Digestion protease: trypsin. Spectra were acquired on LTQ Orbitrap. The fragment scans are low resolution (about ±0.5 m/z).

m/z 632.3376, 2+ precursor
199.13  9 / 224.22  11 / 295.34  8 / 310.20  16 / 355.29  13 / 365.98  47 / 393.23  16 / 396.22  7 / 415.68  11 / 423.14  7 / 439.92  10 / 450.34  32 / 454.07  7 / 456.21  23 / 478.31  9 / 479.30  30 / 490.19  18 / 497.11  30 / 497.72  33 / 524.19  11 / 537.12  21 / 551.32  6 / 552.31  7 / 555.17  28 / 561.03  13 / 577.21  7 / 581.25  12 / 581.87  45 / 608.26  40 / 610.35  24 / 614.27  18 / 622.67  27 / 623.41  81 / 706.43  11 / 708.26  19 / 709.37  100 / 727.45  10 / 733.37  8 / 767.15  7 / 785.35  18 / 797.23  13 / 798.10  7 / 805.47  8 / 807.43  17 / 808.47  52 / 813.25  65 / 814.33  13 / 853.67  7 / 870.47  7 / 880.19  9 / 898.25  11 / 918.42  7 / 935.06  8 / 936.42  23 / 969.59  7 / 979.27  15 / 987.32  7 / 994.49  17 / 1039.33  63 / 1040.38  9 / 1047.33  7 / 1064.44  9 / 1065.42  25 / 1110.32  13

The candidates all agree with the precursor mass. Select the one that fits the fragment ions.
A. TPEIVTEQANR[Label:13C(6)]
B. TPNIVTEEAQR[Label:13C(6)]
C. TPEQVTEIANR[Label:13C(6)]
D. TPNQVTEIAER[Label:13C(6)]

C, peptide TPEQVTEIANR[Label:13C(6)]. Counting the matched b and y ions gives 9 for A, 3 for B, 16 for C and 5 for D.

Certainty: firm, 99%
Fragment ions:
* 295.34 = y2 +NR[Label:13C(6)]
* 365.98 = y3 +A
* 479.30 = y4 +I
* 608.26 = y5 +E
* 709.37 = y6 +T
* 355.29 = y6++
* 808.47 = y7 +V
* 936.42 = y8 +Q
* 1065.42 = y9 +E
* 581.87 = y10++ +P
* 199.13 = b2 +TP
* 456.21 = b4 +EQ
* 555.17 = b5 +V
* 785.35 = b7 +TE
* 898.25 = b8 +I
* 969.59 = b9 +A
* 918.42 = y8-H2O
* 1047.33 = y9-H2O
* 310.20 = b3-H2O
* 537.12 = b5-H2O
* 767.15 = b7-H2O
* 870.47 = a8
* 623.41 = p-H2O++